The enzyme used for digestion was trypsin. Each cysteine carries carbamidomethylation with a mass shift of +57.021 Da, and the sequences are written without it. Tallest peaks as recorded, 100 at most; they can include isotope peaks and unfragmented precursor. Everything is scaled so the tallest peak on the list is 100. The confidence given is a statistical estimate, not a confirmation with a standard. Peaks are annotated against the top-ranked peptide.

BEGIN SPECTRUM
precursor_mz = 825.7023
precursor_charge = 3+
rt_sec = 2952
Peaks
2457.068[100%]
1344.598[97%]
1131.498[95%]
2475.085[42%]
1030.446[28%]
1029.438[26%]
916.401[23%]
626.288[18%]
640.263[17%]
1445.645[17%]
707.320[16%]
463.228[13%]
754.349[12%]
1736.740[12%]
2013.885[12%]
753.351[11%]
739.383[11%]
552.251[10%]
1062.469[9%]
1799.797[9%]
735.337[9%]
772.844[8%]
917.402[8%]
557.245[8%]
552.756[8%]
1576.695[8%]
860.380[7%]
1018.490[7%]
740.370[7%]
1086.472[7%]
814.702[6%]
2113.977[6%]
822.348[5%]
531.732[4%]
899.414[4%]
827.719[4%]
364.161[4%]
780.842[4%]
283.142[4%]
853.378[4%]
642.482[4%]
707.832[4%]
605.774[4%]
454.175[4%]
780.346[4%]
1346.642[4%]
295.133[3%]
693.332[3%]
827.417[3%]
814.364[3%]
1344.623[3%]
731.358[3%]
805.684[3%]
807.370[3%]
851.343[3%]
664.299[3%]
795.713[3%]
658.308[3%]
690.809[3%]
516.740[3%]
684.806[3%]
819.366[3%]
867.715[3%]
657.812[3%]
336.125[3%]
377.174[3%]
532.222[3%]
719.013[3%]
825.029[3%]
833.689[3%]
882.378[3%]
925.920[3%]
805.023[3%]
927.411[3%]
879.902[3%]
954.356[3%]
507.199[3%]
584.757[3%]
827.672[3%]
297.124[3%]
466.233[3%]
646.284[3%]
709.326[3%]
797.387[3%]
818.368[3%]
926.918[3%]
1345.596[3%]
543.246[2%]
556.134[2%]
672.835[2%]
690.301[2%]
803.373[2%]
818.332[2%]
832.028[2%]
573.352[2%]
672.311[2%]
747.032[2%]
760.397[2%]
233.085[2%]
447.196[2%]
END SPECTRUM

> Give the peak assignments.
364.161 y3, 377.174 b8^2, 463.228 y4, 531.732 y8^2, 557.245 b11-H2O^2, 605.774 b12-H2O^2, 626.288 y5, 640.263 b7, 664.299 y11-NH3^2, 707.320 b14^2, 735.337 b8-H2O, 739.383 y6, 753.351 b8, 780.346 y13^2, 780.842 y13^2 iso1, 853.378 y14-NH3^2, 882.378 y7-NH3, 899.414 y7, 916.401 b9, 917.402 b9 iso1, 1030.446 b10, 1062.469 y8, 1131.498 b11, 1344.598 y11, 1345.596 y11 iso1, 1445.645 y12, 1576.695 b15, 1736.740 b16, 2475.085 parent

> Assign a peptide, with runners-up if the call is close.
THADAGSLYNTPNAYCIYVCGK
Reliability: near certain, 99%